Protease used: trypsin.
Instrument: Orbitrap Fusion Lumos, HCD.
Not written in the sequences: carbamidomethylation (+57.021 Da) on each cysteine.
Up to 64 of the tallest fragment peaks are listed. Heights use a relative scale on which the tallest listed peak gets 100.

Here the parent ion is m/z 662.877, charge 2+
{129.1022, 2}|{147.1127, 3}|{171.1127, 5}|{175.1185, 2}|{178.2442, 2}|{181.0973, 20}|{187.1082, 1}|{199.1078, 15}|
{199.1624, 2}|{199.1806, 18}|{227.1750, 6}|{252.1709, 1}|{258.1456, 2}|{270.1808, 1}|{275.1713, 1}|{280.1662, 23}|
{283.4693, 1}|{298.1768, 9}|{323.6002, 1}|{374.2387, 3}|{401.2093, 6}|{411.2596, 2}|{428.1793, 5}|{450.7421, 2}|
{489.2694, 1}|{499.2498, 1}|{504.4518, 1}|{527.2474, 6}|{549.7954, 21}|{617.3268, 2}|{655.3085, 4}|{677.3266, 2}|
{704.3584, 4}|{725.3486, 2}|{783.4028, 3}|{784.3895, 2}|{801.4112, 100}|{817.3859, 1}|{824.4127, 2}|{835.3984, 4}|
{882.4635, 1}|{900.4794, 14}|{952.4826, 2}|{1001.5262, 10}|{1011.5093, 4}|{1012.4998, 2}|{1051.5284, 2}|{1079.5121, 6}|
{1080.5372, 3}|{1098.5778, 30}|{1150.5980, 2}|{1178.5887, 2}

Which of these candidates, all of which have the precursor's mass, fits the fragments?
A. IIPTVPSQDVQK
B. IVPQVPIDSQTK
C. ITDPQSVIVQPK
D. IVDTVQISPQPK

The answer is A, IIPTVPSQDVQK. The b and y ion matches total 14 for A, 1 for B, 1 for C and 1 for D.

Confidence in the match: almost certain, 99%
Peak identities: 147.1127 -> y1 | 275.1713 -> y2 | 374.2387 -> y3 | 489.2694 -> y4 | 617.3268 -> y5 | 704.3584 -> y6 | 801.4112 -> y7 | 401.2093 -> y7(2+) | 900.4794 -> y8 | 450.7421 -> y8(2+) | 1001.5262 -> y9 | 1098.5778 -> y10 | 549.7954 -> y10(2+) | 227.1750 -> b2 | 129.1022 -> y1-H2O | 258.1456 -> y2-NH3 | 783.4028 -> y7-H2O | 784.3895 -> y7-NH3 | 882.4635 -> y8-H2O | 199.1806 -> a2 | 171.1127 -> int. PT-CO | 181.0973 -> int. PT-H2O | 199.1078 -> int. PT | 280.1662 -> int. PTV-H2O | 298.1768 -> int. PTV | 411.2596 -> int. IPTV | 428.1793 -> int. PSQD | 527.2474 -> int. PSQDV | 655.3085 -> int. PSQDVQ